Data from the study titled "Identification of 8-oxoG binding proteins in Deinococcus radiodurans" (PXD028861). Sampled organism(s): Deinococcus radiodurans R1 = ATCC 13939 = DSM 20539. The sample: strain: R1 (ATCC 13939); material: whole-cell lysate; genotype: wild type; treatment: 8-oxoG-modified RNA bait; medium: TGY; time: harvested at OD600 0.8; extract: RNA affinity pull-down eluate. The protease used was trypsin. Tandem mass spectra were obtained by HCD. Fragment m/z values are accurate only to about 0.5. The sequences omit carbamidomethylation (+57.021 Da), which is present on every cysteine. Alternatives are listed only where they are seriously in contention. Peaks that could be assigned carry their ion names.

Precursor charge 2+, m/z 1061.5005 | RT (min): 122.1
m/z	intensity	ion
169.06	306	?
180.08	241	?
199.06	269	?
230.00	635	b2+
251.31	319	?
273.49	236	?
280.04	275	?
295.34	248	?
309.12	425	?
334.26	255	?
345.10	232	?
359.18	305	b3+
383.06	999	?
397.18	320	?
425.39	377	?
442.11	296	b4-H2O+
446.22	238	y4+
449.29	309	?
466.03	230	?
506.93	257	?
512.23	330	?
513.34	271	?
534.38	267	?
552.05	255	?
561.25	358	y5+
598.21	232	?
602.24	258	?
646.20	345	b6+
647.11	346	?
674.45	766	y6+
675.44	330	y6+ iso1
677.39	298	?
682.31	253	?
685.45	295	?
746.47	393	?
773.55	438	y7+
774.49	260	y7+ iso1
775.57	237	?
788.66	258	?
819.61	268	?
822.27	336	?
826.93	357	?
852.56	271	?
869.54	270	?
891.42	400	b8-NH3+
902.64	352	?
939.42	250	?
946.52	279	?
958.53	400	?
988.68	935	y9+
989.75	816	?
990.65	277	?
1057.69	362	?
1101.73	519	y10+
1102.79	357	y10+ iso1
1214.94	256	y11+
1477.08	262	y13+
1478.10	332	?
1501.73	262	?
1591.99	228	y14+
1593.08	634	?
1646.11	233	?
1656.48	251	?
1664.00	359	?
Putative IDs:
#1 DNETADFDLLSQVLDEAAR (prob. 99%)
Elemental formula: C89H140N24O36
Explained intensity: 31%
Cleavages seen: 11 of 18
Source protein: 3-methylmercaptopropionyl-CoA dehydrogenase (DR_2361, Q9RRX1)